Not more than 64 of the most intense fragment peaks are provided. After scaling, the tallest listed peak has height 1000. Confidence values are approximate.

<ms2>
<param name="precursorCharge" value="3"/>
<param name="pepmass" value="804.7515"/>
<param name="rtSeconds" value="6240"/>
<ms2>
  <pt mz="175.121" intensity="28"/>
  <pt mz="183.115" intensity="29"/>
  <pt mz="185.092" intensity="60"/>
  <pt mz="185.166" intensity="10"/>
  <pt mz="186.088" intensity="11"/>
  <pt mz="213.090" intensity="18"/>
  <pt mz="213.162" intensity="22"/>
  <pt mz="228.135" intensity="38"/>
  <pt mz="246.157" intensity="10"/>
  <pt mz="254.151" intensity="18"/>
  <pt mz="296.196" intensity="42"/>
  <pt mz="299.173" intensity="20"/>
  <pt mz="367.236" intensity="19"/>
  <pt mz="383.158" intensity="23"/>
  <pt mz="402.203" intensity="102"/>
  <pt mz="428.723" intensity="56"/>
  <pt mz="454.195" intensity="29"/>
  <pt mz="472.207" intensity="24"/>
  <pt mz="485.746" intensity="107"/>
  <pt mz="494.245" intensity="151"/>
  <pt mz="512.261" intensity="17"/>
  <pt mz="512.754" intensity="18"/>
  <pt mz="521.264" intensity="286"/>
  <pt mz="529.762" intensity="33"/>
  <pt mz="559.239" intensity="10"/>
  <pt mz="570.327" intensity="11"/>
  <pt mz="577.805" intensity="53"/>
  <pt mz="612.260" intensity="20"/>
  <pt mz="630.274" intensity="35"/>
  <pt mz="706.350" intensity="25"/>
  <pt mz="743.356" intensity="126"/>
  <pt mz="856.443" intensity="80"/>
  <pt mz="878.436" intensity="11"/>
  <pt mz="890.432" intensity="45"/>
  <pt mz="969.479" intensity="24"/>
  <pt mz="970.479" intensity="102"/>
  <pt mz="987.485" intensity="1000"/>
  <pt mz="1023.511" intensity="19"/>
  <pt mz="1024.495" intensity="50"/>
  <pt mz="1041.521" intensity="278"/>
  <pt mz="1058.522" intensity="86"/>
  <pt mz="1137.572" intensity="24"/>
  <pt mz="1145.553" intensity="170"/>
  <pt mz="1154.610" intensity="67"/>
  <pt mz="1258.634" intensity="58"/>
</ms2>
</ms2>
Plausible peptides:
1. DPSTASALLNALLSAPSPSQTQSR [confident, 98%]
Monoisotopic mass: 2411.2292 Da
Mass error: +1.4 ppm
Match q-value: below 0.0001
Protein: Transcriptional regulator, GntR family (Pden_3206, A1B6Z3)
Protein's organism: Paracoccus denitrificans
Observed mass: 2411.233 Da
Fragment ions: y1 = 175.12, a2 = 185.09, int NA = 186.09, b2 = 213.09, int LN = 228.14, int LNA = 299.17, b4-H2O = 383.16, y7²⁺ = 402.20, b5-H2O = 454.20, b5 = 472.21, y9²⁺ = 494.25, y10²⁺ = 529.76, b6 = 559.24, b7-H2O = 612.26, b7 = 630.27, y6 = 706.35, b8 = 743.36, b9 = 856.44, y8 = 890.43, y9-H2O = 969.48, b10 = 970.48, y9 = 987.49, b11-H2O = 1023.51, b11-NH3 = 1024.50, b11 = 1041.52, y10 = 1058.52, b12-NH3 = 1137.57, y11 = 1145.55, b12 = 1154.61, y12 = 1258.63

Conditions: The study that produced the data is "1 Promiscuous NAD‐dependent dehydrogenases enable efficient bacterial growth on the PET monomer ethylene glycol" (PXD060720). Derived from Paracoccus denitrificans SD1. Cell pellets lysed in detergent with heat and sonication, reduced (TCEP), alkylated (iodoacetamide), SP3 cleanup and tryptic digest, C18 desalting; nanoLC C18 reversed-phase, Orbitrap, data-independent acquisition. Sample details: material: cells. The proteins underwent trypsin digestion. Data were collected with HCD fragmentation on Orbitrap Exploris 480.